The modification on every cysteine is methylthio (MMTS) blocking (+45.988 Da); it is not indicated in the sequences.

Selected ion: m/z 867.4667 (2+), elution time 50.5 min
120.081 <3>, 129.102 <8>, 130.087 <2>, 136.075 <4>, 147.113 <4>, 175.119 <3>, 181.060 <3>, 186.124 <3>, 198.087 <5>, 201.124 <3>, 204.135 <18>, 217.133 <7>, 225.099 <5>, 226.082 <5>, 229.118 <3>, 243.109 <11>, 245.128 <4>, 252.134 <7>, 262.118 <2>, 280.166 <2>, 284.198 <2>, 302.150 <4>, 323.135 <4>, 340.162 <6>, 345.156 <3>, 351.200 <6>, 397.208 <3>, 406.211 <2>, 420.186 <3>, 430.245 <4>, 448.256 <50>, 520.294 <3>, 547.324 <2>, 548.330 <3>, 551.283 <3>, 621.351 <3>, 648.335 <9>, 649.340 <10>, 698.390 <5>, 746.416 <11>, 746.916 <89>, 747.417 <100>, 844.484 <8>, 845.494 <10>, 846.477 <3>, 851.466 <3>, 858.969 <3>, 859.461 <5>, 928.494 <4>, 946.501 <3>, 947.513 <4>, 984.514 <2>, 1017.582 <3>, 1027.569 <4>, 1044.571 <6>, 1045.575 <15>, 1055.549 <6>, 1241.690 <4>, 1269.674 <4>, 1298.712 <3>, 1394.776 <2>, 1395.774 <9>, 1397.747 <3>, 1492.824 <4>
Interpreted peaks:
* 147.11 = y1
* 204.14 = y2
* 351.20 = y3
* 448.26 = y4
* 547.32 = y5
* 1394.78 = y14
* 746.42 = y15 2+
* 243.11 = b2
* 340.16 = b3
* 129.10 = y1-H2O
* 130.09 = y1-NH3
* 186.12 = y2-H2O
* 430.25 = y4-H2O
* 225.10 = b2-H2O
* 226.08 = b2-NH3
* 323.14 = b3-NH3
* 420.19 = b4-NH3
* 252.13 = internal PPG
* 302.15 = internal PFG
* 397.21 = internal PGLE
* 406.21 = internal PPGPG
* 551.28 = internal PGPGLE
* 120.08 = immonium F
Leading candidate: QNPPGPGLEPVTVPFGK
Estimated probability: 99%
Mods: none | Molecular formula: C80H124N20O23 | Calculated monoisotopic mass: 1732.9148 Da | Error: +2.3 ppm | Protein match: PDZ and LIM domain protein Zasp-like isoform X1 (LOC103515160, A0A3Q0J5P4) | Species: Diaphorina citri | Order not shown by the fragments: Q1-N2, P4-T12

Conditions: Organism: Diaphorina citri. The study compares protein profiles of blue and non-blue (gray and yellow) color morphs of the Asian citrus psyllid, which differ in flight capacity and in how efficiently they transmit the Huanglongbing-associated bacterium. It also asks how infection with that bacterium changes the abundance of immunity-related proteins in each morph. Proteolysis: trypsin. MS/MS acquired on Q Exactive.